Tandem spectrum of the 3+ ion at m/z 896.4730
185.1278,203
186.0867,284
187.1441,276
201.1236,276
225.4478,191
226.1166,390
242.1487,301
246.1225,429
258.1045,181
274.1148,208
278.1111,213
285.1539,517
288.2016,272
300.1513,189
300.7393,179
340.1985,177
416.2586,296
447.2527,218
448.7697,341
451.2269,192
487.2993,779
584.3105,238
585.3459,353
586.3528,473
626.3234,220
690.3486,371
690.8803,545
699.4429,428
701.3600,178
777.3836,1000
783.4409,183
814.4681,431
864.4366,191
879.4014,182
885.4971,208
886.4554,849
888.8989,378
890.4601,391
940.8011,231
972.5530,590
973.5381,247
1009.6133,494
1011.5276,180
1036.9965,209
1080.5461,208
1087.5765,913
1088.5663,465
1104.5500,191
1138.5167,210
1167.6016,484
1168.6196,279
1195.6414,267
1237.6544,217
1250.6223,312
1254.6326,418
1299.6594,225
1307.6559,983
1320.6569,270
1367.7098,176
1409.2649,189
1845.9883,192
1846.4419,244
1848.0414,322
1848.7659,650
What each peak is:
ion	m/z
y12	1307.6559
y10	1087.5765
y4	487.2993
y9	972.5530
b13 2+	690.8803
b9	1009.6133
y5	586.3528
y7	814.4681
y6	699.4429
parent-H2O 3+	890.4601
b5	585.3459
b8 2+	448.7697
y11	1250.6223
y3	416.2586
y2	288.2016
y24-H2O 2+	1299.6594
y8	885.4971
b2	185.1278
internal IAD	300.1513
b7	783.4409
First choice: ALRMLPTIIADNAGYDSADLVAQLR (99%)
Precursor mass error: -5.2 ppm
Explained intensity: 39%
From protein: T-complex protein 1 subunit beta (CCT2, P78371)

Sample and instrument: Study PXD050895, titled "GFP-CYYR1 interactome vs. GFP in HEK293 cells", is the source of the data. organism=Homo sapiens. Experimental condition: strain: HEK293; material: cell lysate; extract: GFP-Trap affinity pull-down. Proteins were cut into peptides with trypsin. Run on Q Exactive HF-X, fragmented with HCD.